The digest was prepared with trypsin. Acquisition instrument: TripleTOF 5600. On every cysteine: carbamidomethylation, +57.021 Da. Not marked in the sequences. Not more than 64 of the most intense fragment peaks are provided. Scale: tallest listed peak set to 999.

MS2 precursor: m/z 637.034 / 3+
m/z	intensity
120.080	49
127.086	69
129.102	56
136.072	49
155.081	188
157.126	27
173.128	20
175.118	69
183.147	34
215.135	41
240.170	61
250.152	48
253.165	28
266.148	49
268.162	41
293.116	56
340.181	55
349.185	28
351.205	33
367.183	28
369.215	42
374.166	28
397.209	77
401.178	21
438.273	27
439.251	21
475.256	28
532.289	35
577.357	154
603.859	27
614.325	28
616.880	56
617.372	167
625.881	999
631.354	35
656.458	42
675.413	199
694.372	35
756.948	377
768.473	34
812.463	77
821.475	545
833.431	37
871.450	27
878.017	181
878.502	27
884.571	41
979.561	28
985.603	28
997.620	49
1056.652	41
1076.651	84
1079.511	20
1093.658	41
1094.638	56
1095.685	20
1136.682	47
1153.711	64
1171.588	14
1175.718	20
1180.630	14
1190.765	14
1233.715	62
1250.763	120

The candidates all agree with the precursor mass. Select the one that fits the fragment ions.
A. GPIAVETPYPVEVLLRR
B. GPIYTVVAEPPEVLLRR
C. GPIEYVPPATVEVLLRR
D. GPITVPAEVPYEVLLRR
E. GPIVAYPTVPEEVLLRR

GPIEYVPPATVEVLLRR, listed as C.

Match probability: 99%
Ion assignments:
y11(2+)	625.881
y14(2+)	821.475
y13(2+)	756.948
y12(2+)	675.413
b2	155.081
y15(2+)	878.017
y11-NH3(2+)	617.372
y10(2+)	577.357
y11	1250.763
b4	397.209
y14-H2O(2+)	812.463
a2	127.086
y1	175.118
y10	1153.711
y11-NH3	1233.715
a3	240.170
internal EY	293.116
y11-H2O(2+)	616.880
internal PPA	266.148
b3-H2O	250.152
y10-NH3	1136.682
a4	369.215
y5	656.458
b3	268.162
y7	884.571
y9	1056.652
parent-NH3(3+)	631.354
y6-NH3	768.473
y8	985.603